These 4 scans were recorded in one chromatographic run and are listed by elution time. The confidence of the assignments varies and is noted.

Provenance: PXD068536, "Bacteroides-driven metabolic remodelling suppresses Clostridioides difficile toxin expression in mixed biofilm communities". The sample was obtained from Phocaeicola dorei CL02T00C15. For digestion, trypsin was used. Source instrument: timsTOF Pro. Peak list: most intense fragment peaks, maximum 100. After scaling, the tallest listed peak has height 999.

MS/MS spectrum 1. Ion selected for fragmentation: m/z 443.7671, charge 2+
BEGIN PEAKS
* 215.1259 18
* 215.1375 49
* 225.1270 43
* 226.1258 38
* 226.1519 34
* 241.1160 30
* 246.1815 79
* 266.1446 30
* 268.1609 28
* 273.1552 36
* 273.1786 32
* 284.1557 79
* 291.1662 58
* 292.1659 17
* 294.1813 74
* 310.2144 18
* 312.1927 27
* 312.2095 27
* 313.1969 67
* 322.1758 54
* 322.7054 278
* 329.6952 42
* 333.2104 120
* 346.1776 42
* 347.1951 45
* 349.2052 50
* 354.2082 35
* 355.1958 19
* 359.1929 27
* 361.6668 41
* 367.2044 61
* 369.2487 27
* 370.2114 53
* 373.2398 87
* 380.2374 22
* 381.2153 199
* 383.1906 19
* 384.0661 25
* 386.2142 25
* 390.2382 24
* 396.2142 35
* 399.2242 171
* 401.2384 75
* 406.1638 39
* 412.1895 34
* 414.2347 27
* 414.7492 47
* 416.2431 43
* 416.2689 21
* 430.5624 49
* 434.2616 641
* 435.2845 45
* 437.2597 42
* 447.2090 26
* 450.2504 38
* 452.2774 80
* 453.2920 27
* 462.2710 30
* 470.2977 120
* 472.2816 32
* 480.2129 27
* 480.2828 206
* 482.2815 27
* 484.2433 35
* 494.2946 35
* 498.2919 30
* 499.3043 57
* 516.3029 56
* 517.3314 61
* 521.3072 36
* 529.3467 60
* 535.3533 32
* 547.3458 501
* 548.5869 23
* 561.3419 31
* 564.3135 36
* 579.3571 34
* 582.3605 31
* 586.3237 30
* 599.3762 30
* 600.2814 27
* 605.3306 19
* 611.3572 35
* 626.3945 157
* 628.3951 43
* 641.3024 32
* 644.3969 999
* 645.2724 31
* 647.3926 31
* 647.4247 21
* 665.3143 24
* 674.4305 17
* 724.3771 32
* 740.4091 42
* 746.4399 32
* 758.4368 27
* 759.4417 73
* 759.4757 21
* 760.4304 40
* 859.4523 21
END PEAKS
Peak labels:
246.1815	y2
333.2104	y3
434.2616	y4
547.3458	y5
644.3969	y6
322.7054	y6 2+
740.4091	b7
626.3945	y6-H2O
225.1270	b2-H2O
322.1758	b3-H2O
215.1375	a2
312.1927	a3
399.2242	PITS internal
401.2384	ITSV internal
498.2919	PITSV internal
Candidate peptides:
1) ELPITSVK, 95%
Calculated mass: 885.5171 Da; Precursor error: +2.8 ppm; Order not fixed by the main ion series: E1-L2

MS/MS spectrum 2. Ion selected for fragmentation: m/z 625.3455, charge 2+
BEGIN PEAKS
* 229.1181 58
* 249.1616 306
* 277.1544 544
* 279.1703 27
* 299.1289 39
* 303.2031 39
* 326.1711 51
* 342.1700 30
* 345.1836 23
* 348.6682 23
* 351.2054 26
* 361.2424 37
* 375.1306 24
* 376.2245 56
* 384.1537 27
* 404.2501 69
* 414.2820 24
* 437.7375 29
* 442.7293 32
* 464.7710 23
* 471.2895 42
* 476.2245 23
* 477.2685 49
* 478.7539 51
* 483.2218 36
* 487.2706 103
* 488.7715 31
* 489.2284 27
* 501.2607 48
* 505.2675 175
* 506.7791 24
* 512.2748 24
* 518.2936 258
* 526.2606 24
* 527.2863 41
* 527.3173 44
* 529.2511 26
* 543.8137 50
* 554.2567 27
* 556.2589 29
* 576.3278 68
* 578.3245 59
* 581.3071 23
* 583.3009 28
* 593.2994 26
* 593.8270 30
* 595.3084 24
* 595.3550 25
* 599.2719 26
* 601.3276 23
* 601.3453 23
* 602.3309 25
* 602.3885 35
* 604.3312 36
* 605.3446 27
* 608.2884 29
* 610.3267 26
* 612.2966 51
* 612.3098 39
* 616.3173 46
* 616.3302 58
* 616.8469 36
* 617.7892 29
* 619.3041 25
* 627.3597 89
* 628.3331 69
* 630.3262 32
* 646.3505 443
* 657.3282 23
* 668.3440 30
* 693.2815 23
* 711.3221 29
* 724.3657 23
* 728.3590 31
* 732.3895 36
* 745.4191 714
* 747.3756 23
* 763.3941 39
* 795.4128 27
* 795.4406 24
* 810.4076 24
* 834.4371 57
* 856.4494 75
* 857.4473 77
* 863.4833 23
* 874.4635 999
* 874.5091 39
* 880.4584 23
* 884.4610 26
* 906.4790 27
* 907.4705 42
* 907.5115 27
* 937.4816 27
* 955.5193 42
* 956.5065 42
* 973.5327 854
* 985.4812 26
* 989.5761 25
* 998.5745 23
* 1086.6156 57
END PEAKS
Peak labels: nothing assigned
Candidate peptides: unknown

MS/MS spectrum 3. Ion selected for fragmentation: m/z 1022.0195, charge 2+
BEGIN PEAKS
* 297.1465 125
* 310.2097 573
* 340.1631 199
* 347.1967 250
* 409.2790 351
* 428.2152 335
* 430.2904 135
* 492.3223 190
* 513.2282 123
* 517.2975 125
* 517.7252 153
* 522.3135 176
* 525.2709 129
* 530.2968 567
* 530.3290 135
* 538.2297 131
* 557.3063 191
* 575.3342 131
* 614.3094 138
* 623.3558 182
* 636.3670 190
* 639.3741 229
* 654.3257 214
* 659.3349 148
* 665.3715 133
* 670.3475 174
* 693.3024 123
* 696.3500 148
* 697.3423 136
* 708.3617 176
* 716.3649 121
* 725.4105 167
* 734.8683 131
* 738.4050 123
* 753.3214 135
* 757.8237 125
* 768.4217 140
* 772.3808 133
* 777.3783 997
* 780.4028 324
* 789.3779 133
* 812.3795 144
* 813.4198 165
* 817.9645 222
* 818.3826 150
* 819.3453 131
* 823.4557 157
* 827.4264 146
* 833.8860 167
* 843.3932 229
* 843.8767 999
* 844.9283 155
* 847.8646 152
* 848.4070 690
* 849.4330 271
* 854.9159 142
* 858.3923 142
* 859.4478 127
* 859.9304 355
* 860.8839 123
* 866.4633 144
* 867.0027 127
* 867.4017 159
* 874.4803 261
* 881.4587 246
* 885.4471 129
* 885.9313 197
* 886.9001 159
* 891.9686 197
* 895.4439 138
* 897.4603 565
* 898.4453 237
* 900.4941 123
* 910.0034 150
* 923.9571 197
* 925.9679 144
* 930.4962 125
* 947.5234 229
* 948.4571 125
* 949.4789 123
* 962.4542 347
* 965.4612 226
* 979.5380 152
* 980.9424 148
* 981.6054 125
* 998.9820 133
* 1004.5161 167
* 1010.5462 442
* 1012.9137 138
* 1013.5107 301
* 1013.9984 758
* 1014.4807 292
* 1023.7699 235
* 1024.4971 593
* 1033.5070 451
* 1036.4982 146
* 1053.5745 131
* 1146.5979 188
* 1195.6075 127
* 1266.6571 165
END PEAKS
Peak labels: nothing assigned
Candidate peptides: no peptide assigned

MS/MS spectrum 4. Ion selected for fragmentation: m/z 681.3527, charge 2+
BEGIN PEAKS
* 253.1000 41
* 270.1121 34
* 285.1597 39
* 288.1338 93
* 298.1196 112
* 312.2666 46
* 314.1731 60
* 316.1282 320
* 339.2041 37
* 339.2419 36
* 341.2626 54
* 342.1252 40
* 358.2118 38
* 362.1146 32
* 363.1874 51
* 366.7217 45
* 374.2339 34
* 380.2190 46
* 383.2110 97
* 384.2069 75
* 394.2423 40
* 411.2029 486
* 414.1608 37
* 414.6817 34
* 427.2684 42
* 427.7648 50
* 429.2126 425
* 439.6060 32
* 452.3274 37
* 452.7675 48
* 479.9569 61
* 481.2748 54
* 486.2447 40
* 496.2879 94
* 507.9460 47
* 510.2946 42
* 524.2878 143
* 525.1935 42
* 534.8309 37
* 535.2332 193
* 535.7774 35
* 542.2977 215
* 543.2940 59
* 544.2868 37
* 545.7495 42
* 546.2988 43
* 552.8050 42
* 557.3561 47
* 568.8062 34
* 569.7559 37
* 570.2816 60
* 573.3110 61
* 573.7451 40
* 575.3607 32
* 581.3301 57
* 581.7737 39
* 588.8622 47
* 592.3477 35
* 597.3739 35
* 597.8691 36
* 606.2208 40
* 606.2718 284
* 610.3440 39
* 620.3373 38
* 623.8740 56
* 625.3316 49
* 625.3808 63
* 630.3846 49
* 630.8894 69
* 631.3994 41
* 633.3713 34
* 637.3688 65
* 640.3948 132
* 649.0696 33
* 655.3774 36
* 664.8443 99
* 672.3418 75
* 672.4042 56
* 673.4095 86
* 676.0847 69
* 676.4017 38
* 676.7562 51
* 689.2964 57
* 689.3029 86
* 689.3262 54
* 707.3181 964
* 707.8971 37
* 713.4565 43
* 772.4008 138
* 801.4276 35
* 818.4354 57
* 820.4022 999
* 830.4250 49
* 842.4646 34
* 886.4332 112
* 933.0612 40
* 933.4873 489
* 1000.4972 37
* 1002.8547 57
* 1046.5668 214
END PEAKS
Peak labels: nothing assigned
Candidate peptides: no reliable match